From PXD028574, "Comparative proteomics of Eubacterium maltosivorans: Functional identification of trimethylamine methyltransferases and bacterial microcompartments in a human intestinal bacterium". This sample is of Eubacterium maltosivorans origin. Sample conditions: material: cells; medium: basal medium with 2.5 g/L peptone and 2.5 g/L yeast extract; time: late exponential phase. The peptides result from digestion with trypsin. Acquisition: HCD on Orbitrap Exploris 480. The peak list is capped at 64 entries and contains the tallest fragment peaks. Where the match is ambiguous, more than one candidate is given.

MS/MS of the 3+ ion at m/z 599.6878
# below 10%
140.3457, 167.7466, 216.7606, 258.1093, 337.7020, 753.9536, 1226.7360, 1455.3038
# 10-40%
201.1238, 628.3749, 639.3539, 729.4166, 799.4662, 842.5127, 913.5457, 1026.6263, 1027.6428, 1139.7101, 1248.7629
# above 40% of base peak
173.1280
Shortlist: {"SLGEALSILALTPNKAAK": "90%"}
Calculated mass: 1796.0407 Da; Precursor mass error: +0.5 ppm; Intensity explained: 69%; Protein's organism: Eubacterium maltosivorans; Order not shown by the fragments: S1-L2, G3-L6, P13-K18
Annotated peaks: y6+ 628.3749; y7+ 729.4166; y8+ 842.5127; y9+ 913.5457; y10+ 1026.6263; y11+ 1139.7101; y12+ 1226.7360; b2+ 201.1238; a2+ 173.1280; GEA internal 258.1093